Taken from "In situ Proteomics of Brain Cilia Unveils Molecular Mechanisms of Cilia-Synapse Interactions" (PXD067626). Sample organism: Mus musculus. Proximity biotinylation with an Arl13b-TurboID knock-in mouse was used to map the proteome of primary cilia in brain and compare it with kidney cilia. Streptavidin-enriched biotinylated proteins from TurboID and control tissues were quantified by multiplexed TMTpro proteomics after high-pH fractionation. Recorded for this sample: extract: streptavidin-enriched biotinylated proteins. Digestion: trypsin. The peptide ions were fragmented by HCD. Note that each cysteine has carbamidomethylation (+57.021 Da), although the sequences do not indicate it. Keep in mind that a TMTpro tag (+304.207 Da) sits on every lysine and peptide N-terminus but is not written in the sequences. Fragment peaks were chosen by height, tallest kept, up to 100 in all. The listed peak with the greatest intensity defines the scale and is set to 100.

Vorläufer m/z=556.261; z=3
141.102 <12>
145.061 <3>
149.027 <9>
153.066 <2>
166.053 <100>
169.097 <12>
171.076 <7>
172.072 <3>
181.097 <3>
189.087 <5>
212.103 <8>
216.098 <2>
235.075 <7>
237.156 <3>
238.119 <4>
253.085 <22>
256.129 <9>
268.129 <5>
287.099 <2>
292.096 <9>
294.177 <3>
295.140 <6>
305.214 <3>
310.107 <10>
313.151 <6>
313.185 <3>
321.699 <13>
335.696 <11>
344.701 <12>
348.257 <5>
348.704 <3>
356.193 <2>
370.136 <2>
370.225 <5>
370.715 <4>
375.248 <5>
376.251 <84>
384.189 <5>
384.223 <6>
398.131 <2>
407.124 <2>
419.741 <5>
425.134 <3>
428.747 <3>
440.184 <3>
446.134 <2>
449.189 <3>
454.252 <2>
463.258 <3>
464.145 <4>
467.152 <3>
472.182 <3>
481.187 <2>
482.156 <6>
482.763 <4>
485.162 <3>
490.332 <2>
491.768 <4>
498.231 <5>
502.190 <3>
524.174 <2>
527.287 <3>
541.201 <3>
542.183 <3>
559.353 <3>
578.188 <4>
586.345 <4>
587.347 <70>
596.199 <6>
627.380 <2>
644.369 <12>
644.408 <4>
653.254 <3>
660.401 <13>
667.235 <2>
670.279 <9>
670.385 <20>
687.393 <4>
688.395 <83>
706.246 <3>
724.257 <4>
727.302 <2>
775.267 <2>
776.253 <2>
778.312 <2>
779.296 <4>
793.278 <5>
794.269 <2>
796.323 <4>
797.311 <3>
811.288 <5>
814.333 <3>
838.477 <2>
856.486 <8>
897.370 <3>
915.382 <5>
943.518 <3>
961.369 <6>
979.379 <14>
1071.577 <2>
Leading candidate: APNTPASGANGDGSM(ox)
Conf.: very strong
Molecular formula: C60[13C]7H108N18[15N]2O27S
Calculated monoisotopic mass: 1665.7589 Da
Backbone bonds with an ion: 12 of 14
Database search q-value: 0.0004
Protein match: Protease 1 (P15636)
Peptide ends: one end was not made by the enzyme
Matched peaks: 166.05 = y1, 253.09 = y2, 310.11 = y3, 425.13 = y4, 482.16 = y5, 596.20 = y6, 667.24 = y7, 724.26 = y8, 811.29 = y9, 979.38 = y11, 376.25 = b1, 587.35 = b3, 688.40 = b4, 856.49 = b6, 943.52 = b7, 1071.58 = b9, 189.09 = y2-CH4SO, 235.08 = y2-H2O, 292.10 = y3-H2O, 407.12 = y4-H2O, 464.15 = y5-H2O, 578.19 = y6-H2O, 706.25 = y8-H2O, 793.28 = y9-H2O, 794.27 = y9-NH3, 915.38 = y11-CH4SO, 961.37 = y11-H2O, 670.39 = b4-H2O, 838.48 = b6-H2O, 348.26 = a1, 559.35 = a3, 660.40 = a4, 141.10 = internal PA-CO, 145.06 = internal SG, 169.10 = internal PA, 172.07 = internal NG, 212.10 = internal PN, 216.10 = internal NT, 238.12 = internal PAS-H2O, 256.13 = internal PAS, 287.10 = internal NGD, 295.14 = internal PNT-H2O, 313.15 = internal PNT, 384.19 = internal NTPA, 498.23 = internal PASGAN, 305.21 = cleaved tag